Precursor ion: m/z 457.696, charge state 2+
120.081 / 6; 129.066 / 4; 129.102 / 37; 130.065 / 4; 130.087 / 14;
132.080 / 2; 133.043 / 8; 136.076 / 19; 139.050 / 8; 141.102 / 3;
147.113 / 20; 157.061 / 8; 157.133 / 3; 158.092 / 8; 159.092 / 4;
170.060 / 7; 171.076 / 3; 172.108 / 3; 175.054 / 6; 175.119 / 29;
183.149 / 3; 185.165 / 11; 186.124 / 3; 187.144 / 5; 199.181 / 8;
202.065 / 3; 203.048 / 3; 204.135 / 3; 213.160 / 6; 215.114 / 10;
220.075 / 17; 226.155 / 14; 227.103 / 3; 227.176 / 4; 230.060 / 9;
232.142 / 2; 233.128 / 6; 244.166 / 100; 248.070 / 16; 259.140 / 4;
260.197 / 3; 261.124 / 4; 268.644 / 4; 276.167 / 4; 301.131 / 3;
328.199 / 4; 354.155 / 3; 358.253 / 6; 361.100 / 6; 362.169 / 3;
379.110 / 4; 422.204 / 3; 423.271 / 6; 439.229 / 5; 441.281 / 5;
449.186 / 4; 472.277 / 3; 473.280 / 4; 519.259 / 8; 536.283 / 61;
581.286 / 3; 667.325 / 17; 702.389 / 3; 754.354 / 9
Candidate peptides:
1) C(cam)SMPYTR (99%)
Mods: carbamidomethylation on C1 | Calculated mass: 913.3786 Da | Intensity explained: 40% | Measured neutral mass: 913.377 Da | Order not fixed by the main ion series: none
What each peak is: a1 = 133.043, imm. Y = 136.076, y1-NH3 = 158.092, y1 = 175.119, a2 = 220.075, b2-H2O = 230.060, b2 = 248.070, y2-NH3 = 259.140, y4²⁺ = 268.644, y2 = 276.167, b3-H2O = 361.100, int(PYT) = 362.169, b3 = 379.110, y3-NH3 = 422.204, y3 = 439.229, precursor-NH3²⁺ = 449.186, y4-NH3 = 519.259, y4 = 536.283, y5 = 667.325, y6 = 754.354

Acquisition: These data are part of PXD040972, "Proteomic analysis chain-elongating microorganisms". A chain-elongating enrichment culture dominated by Clostridium kluyveri was grown in batch bioreactors with ethanol as the only substrate (or with added acetate or butyrate) to test whether the catabolic stoichiometry shifts, for example to direct ethanol-to-hexanoate conversion. Whole-cell shotgun proteomics compared biomass from the inoculum with samples taken at the start of later metabolic phases of the ethanol-only batch, each injected in technical replicate. Sample details: organism: Clostridium kluyveri-dominated enrichment culture; material: cell pellet; medium: mineral medium. The proteins underwent trypsin digestion. Spectra were recorded on Q Exactive using HCD fragmentation.